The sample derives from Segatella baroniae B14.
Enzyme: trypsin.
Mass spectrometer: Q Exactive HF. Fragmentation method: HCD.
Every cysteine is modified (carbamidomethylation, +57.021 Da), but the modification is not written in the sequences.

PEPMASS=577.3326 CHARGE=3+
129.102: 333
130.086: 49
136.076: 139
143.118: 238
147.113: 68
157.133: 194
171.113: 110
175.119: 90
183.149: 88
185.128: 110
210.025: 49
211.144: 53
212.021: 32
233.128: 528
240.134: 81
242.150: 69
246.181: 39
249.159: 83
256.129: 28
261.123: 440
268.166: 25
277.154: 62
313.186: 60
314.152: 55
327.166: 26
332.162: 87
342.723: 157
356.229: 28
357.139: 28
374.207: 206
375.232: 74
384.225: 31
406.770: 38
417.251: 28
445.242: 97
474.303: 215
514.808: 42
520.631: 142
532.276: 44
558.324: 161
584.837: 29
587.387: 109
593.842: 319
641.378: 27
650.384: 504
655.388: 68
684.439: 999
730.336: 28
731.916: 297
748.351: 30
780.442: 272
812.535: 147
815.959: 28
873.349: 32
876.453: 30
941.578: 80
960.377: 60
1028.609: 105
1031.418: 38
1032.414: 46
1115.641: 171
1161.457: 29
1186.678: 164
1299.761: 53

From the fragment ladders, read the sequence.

With m/z 577.3326 and charge 3+, the precursor has a neutral mass of 1728.976 Da.

y ions, from the C-terminus, starting at water plus a proton (19.018):
y1 175.119: +156.101 = R
y3 375.232: +200.113 = a gap, perhaps L/I + S, or T + V
y4 474.303: +99.071 = V
y5 587.387: +113.084 = L/I
y6 684.439: +97.052 = P
y7 812.535: +128.096 = K
y8 941.578: +129.043 = E
y9 1028.609: +87.031 = S
y10 1115.641: +87.032 = S
y11 1186.678: +71.037 = A
y12 1299.761: +113.083 = L/I
Remainder from the last y ion to MH+: 430.22 = a gap that this step does not resolve

Starting from a proton (1.007), the b series reads from the N-terminus:
b2 171.113: +170.106 = a gap, perhaps A + V, or G + L/I
b3 268.166: +97.053 = P

The complement of y 1299.761 lies 163.06 from b 268.166: Y

Putting the steps together: <170.106>PYLASSEKPLV<200.113>R. This is not a full sequence. L = Leu or Ile.

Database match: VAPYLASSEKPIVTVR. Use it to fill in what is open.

- VA: calculated 170.106, observed 170.106
- TV: calculated 200.116, observed 200.113
Peptide mass: 1728.977 Da (calculated).

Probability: 99%
What each peak is:
175.119: y1
375.232: y3
474.303: y4
587.387: y5
684.439: y6
342.723: y6²⁺
812.535: y7
406.770: y7²⁺
941.578: y8
1028.609: y9
514.808: y9²⁺
1115.641: y10
558.324: y10²⁺
1186.678: y11
593.842: y11²⁺
1299.761: y12
650.384: y12²⁺
731.916: y13²⁺
780.442: y14²⁺
520.631: y14³⁺
815.959: y15²⁺
171.113: b2
268.166: b3
584.837: y11-H2O²⁺
641.378: y12-H2O²⁺
143.118: a2
157.133: internal LA-CO
183.149: internal PI-CO
185.128: internal LA
211.144: internal PI
233.128: internal PY-CO
249.159: internal YL-CO
261.123: internal PY
277.154: internal YL
332.162: internal APY
374.207: internal PYL
445.242: internal APYL
532.276: internal PYLAS
136.076: immonium Y